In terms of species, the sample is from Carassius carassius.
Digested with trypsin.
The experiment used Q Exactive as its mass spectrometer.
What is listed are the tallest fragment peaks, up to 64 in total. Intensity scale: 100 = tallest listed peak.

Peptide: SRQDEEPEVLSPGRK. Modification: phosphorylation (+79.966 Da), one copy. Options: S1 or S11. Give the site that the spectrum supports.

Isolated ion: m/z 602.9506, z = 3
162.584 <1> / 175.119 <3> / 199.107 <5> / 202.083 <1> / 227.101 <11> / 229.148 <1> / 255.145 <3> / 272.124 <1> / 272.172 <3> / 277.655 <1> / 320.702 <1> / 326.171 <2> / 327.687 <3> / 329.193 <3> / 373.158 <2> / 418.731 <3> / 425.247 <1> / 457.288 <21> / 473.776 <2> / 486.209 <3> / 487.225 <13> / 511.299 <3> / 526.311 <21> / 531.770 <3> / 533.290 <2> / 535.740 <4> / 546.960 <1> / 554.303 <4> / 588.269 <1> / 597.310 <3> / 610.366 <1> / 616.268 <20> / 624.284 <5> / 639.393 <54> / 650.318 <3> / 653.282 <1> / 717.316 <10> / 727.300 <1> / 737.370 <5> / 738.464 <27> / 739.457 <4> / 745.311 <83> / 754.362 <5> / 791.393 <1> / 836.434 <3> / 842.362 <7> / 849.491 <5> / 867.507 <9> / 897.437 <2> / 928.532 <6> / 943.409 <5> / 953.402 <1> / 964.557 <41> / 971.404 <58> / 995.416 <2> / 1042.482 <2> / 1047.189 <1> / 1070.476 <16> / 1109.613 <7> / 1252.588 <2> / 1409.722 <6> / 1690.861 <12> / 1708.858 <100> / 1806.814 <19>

For b5 at 616.268, b6 at 745.311 and b8 at 971.404, S11 gives a match and placement on S1 gives none. The modified site is S11, giving SRQDEEPEVLS(ph)PGRK.

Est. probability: 0.99
What each peak is:
- EP-28 internal, 199.107
- EP internal, 227.101
- y4^2+, 229.148
- PEV internal, 326.171
- b6^2+, 373.158
- y4, 457.288
- b8^2+, 486.209
- b4, 487.225
- y5-98, 526.311
- y9^2+, 531.770
- b9^2+, 535.740
- a5, 588.269
- b5, 616.268
- y5, 624.284
- y6-98, 639.393
- a6, 717.316
- b6-18, 727.300
- y6, 737.370
- y7-98, 738.464
- b6, 745.311
- y7, 836.434
- b7, 842.362
- y8-98, 867.507
- a8, 943.409
- b8-18, 953.402
- y9-98, 964.557
- b8, 971.404
- a9, 1042.482
- b9, 1070.476
- b11-98, 1252.588